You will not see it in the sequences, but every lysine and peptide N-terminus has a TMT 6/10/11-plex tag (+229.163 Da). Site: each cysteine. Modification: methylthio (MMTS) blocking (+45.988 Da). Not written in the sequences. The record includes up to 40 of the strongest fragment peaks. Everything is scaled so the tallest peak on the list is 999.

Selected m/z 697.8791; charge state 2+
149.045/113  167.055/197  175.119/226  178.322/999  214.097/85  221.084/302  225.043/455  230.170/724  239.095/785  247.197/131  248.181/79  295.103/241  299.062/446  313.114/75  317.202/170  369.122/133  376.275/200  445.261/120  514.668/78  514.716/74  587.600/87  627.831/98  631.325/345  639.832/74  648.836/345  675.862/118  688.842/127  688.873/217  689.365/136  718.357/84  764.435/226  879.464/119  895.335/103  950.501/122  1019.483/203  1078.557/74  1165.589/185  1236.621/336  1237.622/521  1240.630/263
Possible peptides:
* SQADSTAEK: secure
Modified residues: only the fixed ones
Elemental formula: C52[13C]8H101N13[15N]2O22
Calculated monoisotopic mass: 1393.7455 Da
Intensity explained: 29%
Backbone bonds with an ion: 6 of 8
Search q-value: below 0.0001
Taxon: Mus musculus
Precursor neutral mass: 1393.744 Da
Residues whose order the peaks leave open: T6-E8
Fragment ions:
mz,ion
230.170,tag ion
317.202,b1
376.275,y1
445.261,b2
631.325,b4
688.873,prec-H2O 2+
689.365,prec-NH3 2+
718.357,b5
764.435,y5
879.464,y6
950.501,y7
1019.483,b8
1078.557,y8

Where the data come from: Organism of origin: Mus musculus. The sample: strain: C57BL/6J; material: quadriceps muscle; extract: TiO2 phosphopeptide enrichment (acetyl-lysine flow-through); sex: female; mixed groups: young, aged, aged + Corylin, pooled reference. Digestion of the proteins employed trypsin. Data acquired on Orbitrap Fusion Lumos.